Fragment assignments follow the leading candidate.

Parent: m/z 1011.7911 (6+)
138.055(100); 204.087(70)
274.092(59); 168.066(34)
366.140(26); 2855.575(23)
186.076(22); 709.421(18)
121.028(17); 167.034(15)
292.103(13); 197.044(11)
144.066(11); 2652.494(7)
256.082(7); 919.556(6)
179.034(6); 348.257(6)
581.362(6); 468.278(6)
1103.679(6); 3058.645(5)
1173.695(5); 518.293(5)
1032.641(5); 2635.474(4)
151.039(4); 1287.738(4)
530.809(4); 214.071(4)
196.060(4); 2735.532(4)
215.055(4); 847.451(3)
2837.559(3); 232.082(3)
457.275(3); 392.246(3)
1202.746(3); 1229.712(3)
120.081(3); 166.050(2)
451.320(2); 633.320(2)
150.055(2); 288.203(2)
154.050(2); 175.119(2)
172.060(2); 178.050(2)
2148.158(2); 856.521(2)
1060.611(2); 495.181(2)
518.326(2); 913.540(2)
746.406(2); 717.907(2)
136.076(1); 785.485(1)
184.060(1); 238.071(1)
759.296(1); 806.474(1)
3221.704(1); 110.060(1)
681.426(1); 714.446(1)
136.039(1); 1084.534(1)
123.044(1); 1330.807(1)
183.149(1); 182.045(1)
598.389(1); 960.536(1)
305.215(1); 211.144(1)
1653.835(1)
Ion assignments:
  175.119 y1 +R
  288.203 y2 +I
  518.293 y4 +TE
  633.320 y5 +D
  746.406 y6 +L
  847.451 y7 +T
  960.536 y8 +L
  468.278 b1 +[+304.2071]-Y
  581.362 b2 +L
  709.421 b3 +Q
  806.474 b4 +P
  919.556 b5 +L
  1032.641 b6 +L
  1103.679 b7 +A
  1202.746 b8 +V
  1330.807 b9 +Q
  681.426 a3
  138.055 HexNAc fragment
  144.066 HexNAc fragment
  168.066 HexNAc-2H2O
  186.076 HexNAc-H2O
  204.087 HexNAc
  274.092 NeuAc-H2O
  292.103 NeuAc
  366.140 HexHexNAc
  2652.494 Y0
  2855.575 Y1
  3058.645 Y2
  183.149 int PL-CO
  211.144 int PL
  120.081 immonium F
  136.076 immonium Y
  305.215 whole tag
Best match: [+304.2071]-YLQPLLAVQFTNLTLDTEIR, glycosylated (about 3413 Da of glycan, composition uncertain) [90%]

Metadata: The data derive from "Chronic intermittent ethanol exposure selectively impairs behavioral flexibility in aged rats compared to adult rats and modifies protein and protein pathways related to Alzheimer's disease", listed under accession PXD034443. The sample originates from Rattus norvegicus. Experimental condition: material: hippocampus; time: aged (70 weeks old at start); tmt mix: ethanol gavage and water gavage rats; fraction: 6. Proteins were cut into peptides with trypsin. Spectra from Q Exactive HF.